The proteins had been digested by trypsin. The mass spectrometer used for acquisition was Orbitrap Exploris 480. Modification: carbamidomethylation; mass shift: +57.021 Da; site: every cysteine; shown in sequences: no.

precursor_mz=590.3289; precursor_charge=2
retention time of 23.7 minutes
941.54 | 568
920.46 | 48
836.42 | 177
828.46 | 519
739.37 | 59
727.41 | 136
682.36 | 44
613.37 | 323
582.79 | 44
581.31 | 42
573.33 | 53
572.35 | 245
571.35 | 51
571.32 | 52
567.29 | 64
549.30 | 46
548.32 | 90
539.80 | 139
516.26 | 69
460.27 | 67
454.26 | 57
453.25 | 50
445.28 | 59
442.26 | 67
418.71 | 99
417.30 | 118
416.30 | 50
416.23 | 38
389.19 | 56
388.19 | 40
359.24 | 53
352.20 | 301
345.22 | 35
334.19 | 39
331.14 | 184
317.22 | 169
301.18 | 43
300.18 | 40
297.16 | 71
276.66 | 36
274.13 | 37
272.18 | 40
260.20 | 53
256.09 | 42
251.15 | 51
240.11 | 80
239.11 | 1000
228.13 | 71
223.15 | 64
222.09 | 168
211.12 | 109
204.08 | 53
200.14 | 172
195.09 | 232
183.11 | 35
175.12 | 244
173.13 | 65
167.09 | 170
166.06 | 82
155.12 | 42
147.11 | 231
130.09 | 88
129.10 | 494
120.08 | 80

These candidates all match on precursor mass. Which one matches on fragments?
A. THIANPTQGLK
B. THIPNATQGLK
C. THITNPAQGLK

Select C (THITNPAQGLK). Match counts for b and y ions: 10 for A, 10 for B and 14 for C.

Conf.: firm, 99%
Fragment ions: 239.11 is b2; 941.54 is y9; 828.46 is y8; 129.10 is y1-H2O; 613.37 is y6; 352.20 is b3; 147.11 is y1; 317.22 is y3; 539.80 is y10++; 727.41 is y7; 211.12 is a2; 130.09 is y1-NH3; 297.16 is internal-PAQ; 223.15 is internal-HI-CO; 567.29 is b5; 445.28 is y4; 260.20 is y2; 251.15 is internal-HI; 453.25 is b4; 920.46 is b9; 334.19 is b3-H2O